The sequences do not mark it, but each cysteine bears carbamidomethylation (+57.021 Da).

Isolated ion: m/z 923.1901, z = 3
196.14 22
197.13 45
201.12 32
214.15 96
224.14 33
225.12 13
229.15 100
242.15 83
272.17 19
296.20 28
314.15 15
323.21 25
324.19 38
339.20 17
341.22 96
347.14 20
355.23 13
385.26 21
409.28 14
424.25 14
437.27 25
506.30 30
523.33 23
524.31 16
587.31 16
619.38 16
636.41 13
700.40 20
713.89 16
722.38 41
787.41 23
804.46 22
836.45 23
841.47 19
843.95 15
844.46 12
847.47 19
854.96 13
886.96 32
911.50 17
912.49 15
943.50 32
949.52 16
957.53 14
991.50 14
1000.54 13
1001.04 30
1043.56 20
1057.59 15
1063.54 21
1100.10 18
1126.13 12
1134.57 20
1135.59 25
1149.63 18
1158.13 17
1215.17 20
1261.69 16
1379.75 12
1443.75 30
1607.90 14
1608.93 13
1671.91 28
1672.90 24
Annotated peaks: 201.12 [internal LS], 214.15 [a2], 224.14 [b2-H2O], 225.12 [b2-NH3], 229.15 [y2], 242.15 [b2], 323.21 [b3-H2O], 324.19 [b3-NH3], 339.20 [y3-H2O], 341.22 [b3], 347.14 [internal M[Oxidation]AQ], 437.27 [b4-NH3], 523.33 [b5-H2O], 524.31 [b5-NH3], 636.41 [b6-H2O], 804.46 [y15-CH4SO²⁺], 836.45 [y15²⁺], 957.53 [y17²⁺], 1001.04 [y18²⁺], 1057.59 [y19²⁺], 1261.69 [b23-NH3²⁺], 1607.90 [y15-CH4SO], 1671.91 [y15]
First choice: QLVLSLLSLEPAQRPPLSHIM[Oxidation]AQPL
How sure: fairly high, 85%
Runners-up: something unlisted (very low, 15%)
Chemical formula: C125H211N33O35S
Theoretical neutral mass: 2766.5466 Da
Precursor error: +0.7 ppm
Species: Mus musculus
Precursor neutral mass: 2766.548 Da
Termini: one end was not made by the enzyme

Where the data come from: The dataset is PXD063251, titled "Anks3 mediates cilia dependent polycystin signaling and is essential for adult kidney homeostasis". Biological source: Mus musculus. The sample: strain: Pkd1 flox/flox; Pax8rtTA; TetOCre; material: primary kidney cell culture; extract: anti-Anks3 immunoprecipitate, 75 kDa gel band. Enzymatic digestion was performed using trypsin. Spectra were acquired on Q Exactive Plus.